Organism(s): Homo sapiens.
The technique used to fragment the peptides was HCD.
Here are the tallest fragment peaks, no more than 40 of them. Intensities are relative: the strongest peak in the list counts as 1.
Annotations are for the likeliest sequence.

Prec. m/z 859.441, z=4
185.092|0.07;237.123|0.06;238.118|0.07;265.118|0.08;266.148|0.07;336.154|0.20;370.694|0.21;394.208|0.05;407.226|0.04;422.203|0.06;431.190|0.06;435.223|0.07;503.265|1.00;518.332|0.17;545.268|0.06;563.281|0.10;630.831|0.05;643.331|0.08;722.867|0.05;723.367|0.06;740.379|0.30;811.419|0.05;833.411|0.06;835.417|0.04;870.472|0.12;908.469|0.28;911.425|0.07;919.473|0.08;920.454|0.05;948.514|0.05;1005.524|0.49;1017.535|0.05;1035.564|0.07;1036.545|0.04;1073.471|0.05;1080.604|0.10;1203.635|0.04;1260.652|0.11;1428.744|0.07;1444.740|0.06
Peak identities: 643.33 [y5], 740.38 [y6], 370.69 [y6++], 811.42 [y7], 908.47 [y8], 1005.52 [y9], 503.27 [y9++], 1260.65 [y12], 630.83 [y12++], 1444.74 [y14], 722.87 [y14++], 835.42 [y17++], 919.47 [y19++], 265.12 [b2], 336.15 [b3], 435.22 [b4], 563.28 [b5], 870.47 [b8], 1080.60 [b10], 545.27 [b5-H2O], 237.12 [a2], 407.23 [a4], 185.09 [internal-SP], 266.15 [internal-PAP], 394.21 [internal-PAGPA], 431.19 [internal-PGFE], 518.33 [internal-PPLPL], 723.37 [y14++ iso1]
Likeliest peptide: TYAVQPPLPLPGFESPAGPAPSPSAPPAPPWQGR
Conf.: 0.90
Modifications: none | Calculated mass: 3433.7459 Da | Share of listed intensity explained: 86% | Source protein: Transcriptional enhancer factor TEF-3 (TEAD4, Q15561) | Location: 184-217 | Observed mass: 3433.735 Da